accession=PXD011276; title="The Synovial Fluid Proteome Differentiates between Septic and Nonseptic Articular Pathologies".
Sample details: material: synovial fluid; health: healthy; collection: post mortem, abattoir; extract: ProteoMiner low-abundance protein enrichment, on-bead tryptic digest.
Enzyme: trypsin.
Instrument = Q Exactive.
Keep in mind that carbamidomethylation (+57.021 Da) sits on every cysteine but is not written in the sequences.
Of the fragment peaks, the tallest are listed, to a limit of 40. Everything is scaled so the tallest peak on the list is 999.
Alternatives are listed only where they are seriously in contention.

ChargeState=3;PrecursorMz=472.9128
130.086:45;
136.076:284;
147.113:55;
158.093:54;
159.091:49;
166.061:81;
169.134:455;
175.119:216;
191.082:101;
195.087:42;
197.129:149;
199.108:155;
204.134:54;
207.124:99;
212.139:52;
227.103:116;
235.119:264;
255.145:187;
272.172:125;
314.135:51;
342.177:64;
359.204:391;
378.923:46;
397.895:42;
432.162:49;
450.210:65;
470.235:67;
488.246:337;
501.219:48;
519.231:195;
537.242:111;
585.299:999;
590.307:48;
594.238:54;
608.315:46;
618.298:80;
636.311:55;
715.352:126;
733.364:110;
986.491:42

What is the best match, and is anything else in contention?
PVPHGTGSVPESPR
Certainty: 99%

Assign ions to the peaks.
175.119 [y1], 272.172 [y2], 359.204 [y3], 488.246 [y4], 585.299 [y5], 986.491 [y10], 197.129 [b2], 733.364 [b8], 158.093 [y1-NH3], 255.145 [y2-NH3], 342.177 [y3-NH3], 470.235 [y4-H2O], 715.352 [b8-H2O], 169.134 [a2], 195.087 [int(HG)], 199.108 [int(PE-CO)], 207.124 [int(PH-CO)], 227.103 [int(PE)], 235.119 [int(PH)], 314.135 [int(PES)], 450.210 [int(PHGTG)], 537.242 [int(PHGTGS)]

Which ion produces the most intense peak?
The ion y5 accounts for m/z 585.299: the last 5 residues (PESPR), charge 1+.

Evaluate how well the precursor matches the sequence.
Computed m/z 472.9125, giving +0.6 ppm error.